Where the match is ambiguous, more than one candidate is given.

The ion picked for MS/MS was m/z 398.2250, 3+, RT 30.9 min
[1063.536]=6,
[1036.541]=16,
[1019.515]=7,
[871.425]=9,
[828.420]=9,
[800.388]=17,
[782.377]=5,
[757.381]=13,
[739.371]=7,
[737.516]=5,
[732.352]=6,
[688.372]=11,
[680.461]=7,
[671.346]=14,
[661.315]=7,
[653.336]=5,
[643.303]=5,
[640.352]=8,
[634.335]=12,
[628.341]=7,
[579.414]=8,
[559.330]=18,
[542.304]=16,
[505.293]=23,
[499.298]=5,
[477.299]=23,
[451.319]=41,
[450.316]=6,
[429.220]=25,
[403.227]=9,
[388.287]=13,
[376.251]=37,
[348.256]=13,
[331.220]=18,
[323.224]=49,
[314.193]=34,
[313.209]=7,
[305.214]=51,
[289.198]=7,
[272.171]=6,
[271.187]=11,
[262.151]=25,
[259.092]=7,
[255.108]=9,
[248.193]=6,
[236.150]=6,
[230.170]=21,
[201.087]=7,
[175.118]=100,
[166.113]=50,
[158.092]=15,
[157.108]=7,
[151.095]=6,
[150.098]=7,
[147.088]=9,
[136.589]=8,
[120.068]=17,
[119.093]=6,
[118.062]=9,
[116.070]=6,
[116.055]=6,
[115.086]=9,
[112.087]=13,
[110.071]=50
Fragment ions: 112.087 immonium R-17, 157.108 y1-18, 158.092 y1-17, 166.113 y2^2, 175.118 y1, 259.092 int EE, 305.214 whole tag, 313.209 y2-18, 314.193 y2-17, 331.220 y2, 348.256 a1, 376.251 b1, 429.220 y3-17, 477.299 a2, 505.293 b2, 542.304 y4-17, 559.330 y4, 634.335 b3, 671.346 y5-17, 688.372 y5, 800.388 y6-17
Leading candidate: [TMTpro]-AEELDRR (confident)
Modified residues: a TMTpro tag on the N-terminus | Chemical formula: C43[13C]7H86N14[15N]2O17 | Monoisotopic mass: 1191.6532 Da | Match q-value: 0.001 | Order not shown by the fragments: L4-D5

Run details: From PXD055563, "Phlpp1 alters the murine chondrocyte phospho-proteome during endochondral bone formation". Material from Mus musculus was analysed. Conditions of this sample: material: chondrocytes; extract: total protein (unenriched); fraction: 10. Proteolytic enzyme: trypsin. Which instrument? Orbitrap Fusion Lumos.